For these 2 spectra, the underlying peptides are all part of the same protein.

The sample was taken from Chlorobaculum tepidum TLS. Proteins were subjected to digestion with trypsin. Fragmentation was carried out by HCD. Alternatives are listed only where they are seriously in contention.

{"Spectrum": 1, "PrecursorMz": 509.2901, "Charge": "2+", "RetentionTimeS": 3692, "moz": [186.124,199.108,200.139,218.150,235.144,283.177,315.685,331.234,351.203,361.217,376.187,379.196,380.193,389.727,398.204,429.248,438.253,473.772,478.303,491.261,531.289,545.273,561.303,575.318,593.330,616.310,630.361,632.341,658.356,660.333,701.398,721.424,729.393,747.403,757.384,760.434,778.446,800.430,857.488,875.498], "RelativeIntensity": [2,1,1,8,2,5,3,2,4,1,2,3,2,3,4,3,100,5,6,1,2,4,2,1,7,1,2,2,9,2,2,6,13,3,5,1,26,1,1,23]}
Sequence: AAPGKDFLAK
Match probability: 0.99
Ions assigned:
y8(2+): 438.253
y7: 778.446
y8: 875.498
int. PGKDFL: 658.356
y2: 218.150
y5: 593.330
y6: 721.424
y4: 478.303
y9(2+): 473.772
int. PGK: 283.177
int. PGKD: 398.204
int. PGKDF: 545.273
y7(2+): 389.727
y8-H2O(2+): 429.248
int. GK: 186.124
int. DFL: 376.187
y3: 331.234
y6(2+): 361.217
y2-H2O: 200.139
b8: 800.430
y5-H2O: 575.318
y7-H2O: 760.434
y8-H2O: 857.488

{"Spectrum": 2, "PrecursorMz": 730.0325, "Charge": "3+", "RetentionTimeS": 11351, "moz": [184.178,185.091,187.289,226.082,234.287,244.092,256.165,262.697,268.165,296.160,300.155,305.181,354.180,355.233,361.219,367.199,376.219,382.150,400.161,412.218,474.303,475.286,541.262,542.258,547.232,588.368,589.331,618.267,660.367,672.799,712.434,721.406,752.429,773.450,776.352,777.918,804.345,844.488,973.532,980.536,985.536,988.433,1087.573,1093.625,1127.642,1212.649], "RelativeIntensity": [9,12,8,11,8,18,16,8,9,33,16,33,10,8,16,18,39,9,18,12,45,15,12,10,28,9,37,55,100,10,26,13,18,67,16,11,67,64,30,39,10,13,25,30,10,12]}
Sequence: DFHFAWPSLNEALADLVSR
Match probability: 0.99
Ions assigned:
y6: 660.367
y7: 773.450
b6: 804.345
y8: 844.488
b5: 618.267
y4: 474.303
y5: 589.331
y9: 973.532
b4: 547.232
y10: 1087.573
b3: 400.161
int. NE: 244.092
y3: 361.219
int. LAD: 300.155
int. ALA: 256.165
a6: 776.352
b8: 988.433
int. PS: 185.091
int. PSLN: 412.218
int. PSLNE: 541.262
int. NE-H2O: 226.082
b11(2+): 672.799
b9-H2O(2+): 542.258
b3-H2O: 382.150

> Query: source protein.
TIGR01777 family protein (CT0131, Q8KG37).

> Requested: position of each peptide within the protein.
AAPGKDFLAK (142-151), DFHFAWPSLNEALADLVSR (293-311).

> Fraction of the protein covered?
Residues covered: 29; residues in the protein: 313; coverage: 9%.